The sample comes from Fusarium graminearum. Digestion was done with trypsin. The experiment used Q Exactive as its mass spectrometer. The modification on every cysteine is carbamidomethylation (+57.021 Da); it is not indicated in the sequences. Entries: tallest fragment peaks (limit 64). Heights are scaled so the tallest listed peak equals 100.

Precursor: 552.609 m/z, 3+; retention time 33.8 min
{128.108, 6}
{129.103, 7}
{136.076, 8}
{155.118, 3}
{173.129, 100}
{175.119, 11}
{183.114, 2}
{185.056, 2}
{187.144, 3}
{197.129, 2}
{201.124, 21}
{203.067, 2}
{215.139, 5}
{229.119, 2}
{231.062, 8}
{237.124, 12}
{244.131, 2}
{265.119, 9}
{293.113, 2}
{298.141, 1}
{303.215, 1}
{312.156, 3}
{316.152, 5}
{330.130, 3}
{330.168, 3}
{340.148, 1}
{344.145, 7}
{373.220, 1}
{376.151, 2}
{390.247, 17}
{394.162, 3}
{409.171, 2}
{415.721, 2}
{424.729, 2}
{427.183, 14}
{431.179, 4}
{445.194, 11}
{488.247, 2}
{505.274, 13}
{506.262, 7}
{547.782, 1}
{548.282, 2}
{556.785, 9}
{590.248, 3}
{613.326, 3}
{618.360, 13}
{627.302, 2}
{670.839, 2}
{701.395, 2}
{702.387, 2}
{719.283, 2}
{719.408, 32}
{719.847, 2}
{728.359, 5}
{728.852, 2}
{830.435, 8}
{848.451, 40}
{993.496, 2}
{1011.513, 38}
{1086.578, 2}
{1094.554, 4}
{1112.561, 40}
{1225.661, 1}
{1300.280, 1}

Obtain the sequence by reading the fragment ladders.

The precursor at m/z 552.609, charge 3+, has a neutral mass of 1654.805 Da.

Series: y; read from: C-terminus; start: water plus a proton (19.018):
y1 175.119: +156.101 = R
y2 303.215: +128.096 = K
y3 390.247: +87.032 = S
y4 505.274: +115.027 = D
y5 618.360: +113.086 = L/I
y6 719.408: +101.048 = T
y7 848.451: +129.043 = E
y8 1011.513: +163.062 = Y
y9 1112.561: +101.048 = T
End of the y ladder to MH+: 543.25 = a gap (residues unknown)

We read the b series from the N-terminus, starting from a proton (1.007):
b2 201.124: +200.117 = tentatively L/I + S, or T + V, order unknown
b3 316.152: +115.028 = D
b4 431.179: +115.027 = D

Given the precursor mass, the b ion at 431.179 and the y ion at 1112.561 break bonds that are 113.08 apart: L/I

These singly charged ions give only part of the sequence: {200.117}DDLTYETLDSKR. L is written for L/I.

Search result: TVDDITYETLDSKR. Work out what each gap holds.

200.117 = TV (calculated 200.116)
Calculated mass 1654.805 Da; observed 1654.805 Da.

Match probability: 99%
Matched peaks: 175.12 = y1, 303.22 = y2, 390.25 = y3, 505.27 = y4, 618.36 = y5, 719.41 = y6, 848.45 = y7, 424.73 = y7++, 1011.51 = y8, 506.26 = y8++, 1112.56 = y9, 556.79 = y9++, 613.33 = y10++, 670.84 = y11++, 728.36 = y12++, 201.12 = b2, 316.15 = b3, 431.18 = b4, 373.22 = y3-NH3, 488.25 = y4-NH3, 701.40 = y6-H2O, 702.39 = y6-NH3, 830.44 = y7-H2O, 415.72 = y7-H2O++, 993.50 = y8-H2O, 1094.55 = y9-H2O, 547.78 = y9-H2O++, 719.85 = y12-NH3++, 183.11 = b2-H2O, 298.14 = b3-H2O, 627.30 = b6-H2O, 173.13 = a2, 185.06 = int DS-H2O, 187.14 = int IT-CO, 197.13 = int IT-H2O, 203.07 = int DS, 215.14 = int IT, 229.12 = int DI, 231.06 = int DD, 237.12 = int TY-CO, 265.12 = int TY, 293.11 = int YE, 312.16 = int DIT-H2O, 330.13 = int VDD, 330.17 = int DIT, 344.15 = int DDI, 376.15 = int TYE-H2O, 394.16 = int TYE, 445.19 = int DDIT, 136.08 = immonium Y, 548.28 = y9-H2O++ 13C